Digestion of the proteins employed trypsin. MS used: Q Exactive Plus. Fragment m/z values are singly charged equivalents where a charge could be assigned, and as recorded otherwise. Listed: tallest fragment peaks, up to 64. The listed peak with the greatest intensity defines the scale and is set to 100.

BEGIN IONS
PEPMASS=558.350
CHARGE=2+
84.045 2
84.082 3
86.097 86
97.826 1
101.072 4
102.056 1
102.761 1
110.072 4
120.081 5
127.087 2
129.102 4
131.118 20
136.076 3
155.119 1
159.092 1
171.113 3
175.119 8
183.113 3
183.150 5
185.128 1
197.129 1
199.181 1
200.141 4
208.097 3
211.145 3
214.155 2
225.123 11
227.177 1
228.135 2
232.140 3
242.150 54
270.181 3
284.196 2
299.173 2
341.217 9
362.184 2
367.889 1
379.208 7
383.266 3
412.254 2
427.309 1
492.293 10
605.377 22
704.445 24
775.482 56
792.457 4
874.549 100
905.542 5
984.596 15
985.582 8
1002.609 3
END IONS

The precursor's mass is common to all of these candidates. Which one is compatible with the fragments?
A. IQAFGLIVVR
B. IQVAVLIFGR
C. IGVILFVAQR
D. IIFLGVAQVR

Chosen: B (IQVAVLIFGR).

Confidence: 99%
Fragment matches: y1 175.119 | y2 232.140 | y3 379.208 | y4 492.293 | y5 605.377 | y6 704.445 | y7 775.482 | y8 874.549 | y9 1002.609 | b2 242.150 | b3 341.217 | b4 412.254 | y3-17 362.184 | y9-17 985.582 | b2-17 225.123 | a2 214.155 | internal-VA 171.113 | internal-LI-28 199.181 | internal-QV-28 200.141 | internal-LI 227.177 | internal-QV 228.135 | internal-VAV 270.181 | internal-AVL 284.196 | internal-QVA 299.173 | internal-VAVL 383.266 | Q-17 immonium 84.045 | L/I immonium 86.097 | Q immonium 101.072 | F immonium 120.081